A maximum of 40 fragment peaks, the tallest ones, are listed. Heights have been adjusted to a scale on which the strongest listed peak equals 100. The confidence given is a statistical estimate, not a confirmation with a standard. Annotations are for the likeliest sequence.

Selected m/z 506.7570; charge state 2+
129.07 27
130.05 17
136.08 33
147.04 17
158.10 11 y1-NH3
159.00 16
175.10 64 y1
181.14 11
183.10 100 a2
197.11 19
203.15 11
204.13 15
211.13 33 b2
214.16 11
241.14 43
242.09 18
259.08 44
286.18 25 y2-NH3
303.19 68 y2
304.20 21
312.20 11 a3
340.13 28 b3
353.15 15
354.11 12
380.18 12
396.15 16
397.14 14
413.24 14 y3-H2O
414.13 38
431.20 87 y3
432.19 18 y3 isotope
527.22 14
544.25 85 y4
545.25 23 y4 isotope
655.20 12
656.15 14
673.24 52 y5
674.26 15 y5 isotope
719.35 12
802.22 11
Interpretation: (-17.03)-QVEELQQR
Reliability: secure, 99%
Mods: ammonia loss on the N-terminus | Molecular formula: C42H69N13O16 | Monoisotopic mass: 1011.4985 Da | Explained intensity: 57% | Cleavages seen: 6 of 7 | Source protein: Partner of Y14 and mago (Pym1, Q8CHP5) | Observed mass: 1011.499 Da | Order not shown by the fragments: Q1-V2

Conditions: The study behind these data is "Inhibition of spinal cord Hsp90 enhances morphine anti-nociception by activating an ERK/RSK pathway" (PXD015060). Sample organism: Mus musculus. The instrument used was Orbitrap Fusion Lumos. Fragment m/z values are accurate only to about 0.5.